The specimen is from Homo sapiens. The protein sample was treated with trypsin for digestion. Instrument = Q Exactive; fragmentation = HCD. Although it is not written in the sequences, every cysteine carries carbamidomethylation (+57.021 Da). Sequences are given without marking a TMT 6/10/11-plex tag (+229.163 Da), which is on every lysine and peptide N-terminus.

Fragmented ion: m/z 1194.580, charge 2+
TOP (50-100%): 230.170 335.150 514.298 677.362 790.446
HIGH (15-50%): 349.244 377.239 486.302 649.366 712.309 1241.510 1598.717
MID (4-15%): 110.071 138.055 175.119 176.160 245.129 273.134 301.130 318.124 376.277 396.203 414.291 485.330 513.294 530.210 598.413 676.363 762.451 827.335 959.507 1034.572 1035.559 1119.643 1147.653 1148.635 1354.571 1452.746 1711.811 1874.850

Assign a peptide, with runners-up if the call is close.
FHYLPFLPSTEDVYDCR (confidence 0.99)

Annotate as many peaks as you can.
imm. H = 110.071 | y(1) = 175.119 | whole tag = 230.170 | internal PF = 245.129 | internal HY-28 = 273.134 | internal HY = 301.130 | y(2)-17 = 318.124 | y(2) = 335.150 | a(1) = 349.244 | b(1) = 377.239 | a(2) = 486.302 | b(2) = 514.298 | internal PSTED = 530.210 | a(3) = 649.366 | b(3) = 677.362 | y(5) = 712.309 | a(4) = 762.451 | b(4) = 790.446 | y(6) = 827.335 | b(6) = 1034.572 | b(7) = 1147.653 | y(10) = 1241.510 | y(13) = 1598.717 | y(14) = 1711.811 | y(15) = 1874.850

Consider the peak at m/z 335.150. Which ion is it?
It is y(2) at m/z 335.150: the last 2 residues (CR), charge 1+.